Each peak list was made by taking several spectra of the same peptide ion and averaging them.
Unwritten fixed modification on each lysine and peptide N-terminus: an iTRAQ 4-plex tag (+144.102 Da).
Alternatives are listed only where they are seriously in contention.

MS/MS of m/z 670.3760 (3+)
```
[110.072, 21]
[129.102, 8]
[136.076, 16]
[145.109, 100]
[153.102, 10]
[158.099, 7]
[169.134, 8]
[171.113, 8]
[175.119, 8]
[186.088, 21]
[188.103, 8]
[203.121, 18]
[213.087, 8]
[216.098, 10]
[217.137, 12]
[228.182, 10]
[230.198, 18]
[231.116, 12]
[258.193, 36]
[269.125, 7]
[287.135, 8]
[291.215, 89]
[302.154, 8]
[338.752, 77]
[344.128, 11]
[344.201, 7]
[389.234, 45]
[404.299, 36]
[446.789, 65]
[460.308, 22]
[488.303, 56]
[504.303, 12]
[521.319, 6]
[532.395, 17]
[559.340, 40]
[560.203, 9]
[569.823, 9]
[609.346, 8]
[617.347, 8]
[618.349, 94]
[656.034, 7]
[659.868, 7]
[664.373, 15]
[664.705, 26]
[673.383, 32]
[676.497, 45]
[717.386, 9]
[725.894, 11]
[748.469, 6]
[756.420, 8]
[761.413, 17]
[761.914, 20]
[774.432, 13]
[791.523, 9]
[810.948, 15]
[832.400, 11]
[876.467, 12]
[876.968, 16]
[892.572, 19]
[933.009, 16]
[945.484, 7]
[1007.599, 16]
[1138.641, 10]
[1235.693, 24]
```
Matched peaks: 291.215 = y1 | 404.299 = y2 | 676.497 = y3 | 338.752 = y3²⁺ | 791.523 = y4 | 892.572 = y5 | 446.789 = y5²⁺ | 1007.599 = y6 | 504.303 = y6²⁺ | 1138.641 = y7 | 569.823 = y7²⁺ | 1235.693 = y8 | 618.349 = y8²⁺ | 725.894 = y10²⁺ | 761.413 = y11²⁺ | 810.948 = y12²⁺ | 876.467 = y13²⁺ | 258.193 = b1 | 389.234 = b2 | 488.303 = b3 | 559.340 = b4 | 673.383 = b5 | 774.432 = b6 | 609.346 = y8-H2O²⁺ | 659.868 = y9-H2O²⁺ | 717.386 = y10-NH3²⁺ | 756.420 = b6-H2O | 230.198 = a1 | 460.308 = a3 | 664.373 = precursor-H2O³⁺ | 664.705 = precursor-NH3³⁺ | 171.113 = internal VA | 186.088 = internal AN | 188.103 = internal NT-CO | 203.121 = internal MV-CO | 216.098 = internal NT | 231.116 = internal MV | 269.125 = internal ANT-H2O | 287.135 = internal ANT | 302.154 = internal MVA | 344.128 = internal PMD | 560.203 = internal PMDTD | 832.400 = internal PMDTDK | 145.109 = cleaved tag | 761.914 = y11²⁺ isotope | 876.968 = y13²⁺ isotope
Interpretation: IMVANTPMDTDKIK
Chance of being right: 99%
Mods: only the fixed ones; Calculated mass: 2008.1062 Da; Order taken from the database: none

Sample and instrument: The biological source of the sample is Plasmodium falciparum. The experiment used HCD for fragmentation.